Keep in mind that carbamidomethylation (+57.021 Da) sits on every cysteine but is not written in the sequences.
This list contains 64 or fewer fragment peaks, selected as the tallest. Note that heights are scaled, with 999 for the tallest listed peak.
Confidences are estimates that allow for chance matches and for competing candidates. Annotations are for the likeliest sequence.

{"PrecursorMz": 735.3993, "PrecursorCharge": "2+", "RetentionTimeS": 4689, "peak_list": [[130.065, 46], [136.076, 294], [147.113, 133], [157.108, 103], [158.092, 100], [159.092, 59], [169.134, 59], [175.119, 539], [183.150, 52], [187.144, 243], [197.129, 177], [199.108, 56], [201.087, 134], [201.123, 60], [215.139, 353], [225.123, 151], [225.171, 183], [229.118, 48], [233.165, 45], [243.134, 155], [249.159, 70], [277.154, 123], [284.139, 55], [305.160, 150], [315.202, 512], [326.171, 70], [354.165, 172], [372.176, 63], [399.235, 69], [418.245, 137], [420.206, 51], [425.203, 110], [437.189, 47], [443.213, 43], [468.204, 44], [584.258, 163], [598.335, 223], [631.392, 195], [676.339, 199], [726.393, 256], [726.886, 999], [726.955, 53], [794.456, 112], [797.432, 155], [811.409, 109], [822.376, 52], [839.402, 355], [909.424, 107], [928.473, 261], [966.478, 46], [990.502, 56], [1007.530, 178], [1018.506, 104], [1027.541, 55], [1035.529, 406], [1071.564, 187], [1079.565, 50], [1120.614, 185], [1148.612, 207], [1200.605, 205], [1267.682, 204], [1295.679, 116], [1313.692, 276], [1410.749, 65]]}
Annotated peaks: 175.119 (y1), 631.392 (y5), 794.456 (y6), 1071.564 (y8), 1200.605 (y9), 1313.692 (y10), 399.235 (b3), 676.339 (b5), 839.402 (b6), 420.206 (b6^2), 1035.529 (b8), 1148.612 (b9), 1295.679 (b10), 157.108 (y1-H2O), 158.092 (y1-NH3), 305.160 (y2-NH3), 418.245 (y3-NH3), 822.376 (b6-NH3), 1018.506 (b8-NH3), 811.409 (a6), 1007.530 (a8), 1120.614 (a9), 1267.682 (a10), 726.393 (p-H2O^2), 726.886 (p-NH3^2), 169.134 (internal PV-CO), 197.129 (internal PV), 215.139 (internal LE-CO), 225.123 (internal LE-H2O), 243.134 (internal LE), 136.076 (imm. Y)
Peptide: RLENYYPVLFR
Confidence: 0.99
Chemical formula: C70H104N18O17
Precursor mass error: +0.9 ppm
Explained intensity: 65%
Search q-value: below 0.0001
Protein's organism: Cajanus cajan

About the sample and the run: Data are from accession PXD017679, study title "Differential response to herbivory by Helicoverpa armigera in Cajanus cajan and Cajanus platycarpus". The specimen is from Cajanus cajan. Experimental condition: material: leaf. The enzyme used for digestion was trypsin. Acquired on Q Exactive HF.